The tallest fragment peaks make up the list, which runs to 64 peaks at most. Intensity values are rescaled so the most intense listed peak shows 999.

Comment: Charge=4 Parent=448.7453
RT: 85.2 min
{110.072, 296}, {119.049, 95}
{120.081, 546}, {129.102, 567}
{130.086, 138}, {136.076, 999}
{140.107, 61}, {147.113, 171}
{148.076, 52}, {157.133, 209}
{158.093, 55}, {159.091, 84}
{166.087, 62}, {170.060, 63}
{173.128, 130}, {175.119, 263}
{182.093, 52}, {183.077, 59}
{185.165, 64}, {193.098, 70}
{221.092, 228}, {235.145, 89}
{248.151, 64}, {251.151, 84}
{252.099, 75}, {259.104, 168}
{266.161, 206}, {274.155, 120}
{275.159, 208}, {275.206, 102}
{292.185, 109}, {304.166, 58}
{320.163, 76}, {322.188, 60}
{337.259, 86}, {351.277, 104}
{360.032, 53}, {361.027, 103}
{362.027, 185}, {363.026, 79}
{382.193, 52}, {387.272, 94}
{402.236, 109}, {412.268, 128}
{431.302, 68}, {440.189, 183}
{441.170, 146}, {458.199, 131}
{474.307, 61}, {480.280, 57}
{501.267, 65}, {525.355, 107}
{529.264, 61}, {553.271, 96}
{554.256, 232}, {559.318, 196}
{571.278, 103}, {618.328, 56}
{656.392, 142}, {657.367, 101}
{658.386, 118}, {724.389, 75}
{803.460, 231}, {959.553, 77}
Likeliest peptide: QASGNIVYGVFMLHKK, 99%
Mods: none
Formula: C82H130N22O21S
Calculated mass: 1790.9502 Da
Mass error: +1.1 ppm
Share of listed intensity explained: 63%
Peak labels: [(147.113, "y(1)"), (275.206, "y(2)"), (412.268, "y(3)"), (525.355, "y(4)"), (656.392, "y(5)"), (803.460, "y(6)"), (402.236, "y(6)^2"), (959.553, "y(8)"), (480.280, "y(8)^2"), (458.199, "b(5)"), (571.278, "b(6)"), (129.102, "y(1)-18"), (130.086, "y(1)-17"), (182.093, "b(2)-18"), (183.077, "b(2)-17"), (440.189, "b(5)-18"), (441.170, "b(5)-17"), (553.271, "b(6)-18"), (554.256, "b(6)-17"), (193.098, "internal YG-28"), (221.092, "internal YG"), (251.151, "internal LH"), (259.104, "internal SGN"), (266.161, "internal HK"), (304.166, "internal GVF"), (320.163, "internal VYG"), (382.193, "internal MLH"), (529.264, "internal FMLH"), (110.072, "immonium H"), (120.081, "immonium F"), (136.076, "immonium Y")]

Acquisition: The sample material stems from Homo sapiens. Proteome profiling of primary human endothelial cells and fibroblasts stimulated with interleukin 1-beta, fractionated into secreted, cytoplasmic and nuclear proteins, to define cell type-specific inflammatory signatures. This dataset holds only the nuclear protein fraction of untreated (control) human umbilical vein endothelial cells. Sample conditions: strain: primary human umbilical vein endothelial cells (HUVEC); material: cells; extract: nuclear protein fraction; treatment: untreated control; method: Q Exactive, data-dependent label-free. The protein sample was treated with trypsin for digestion. MS2 fragmentation method: HCD.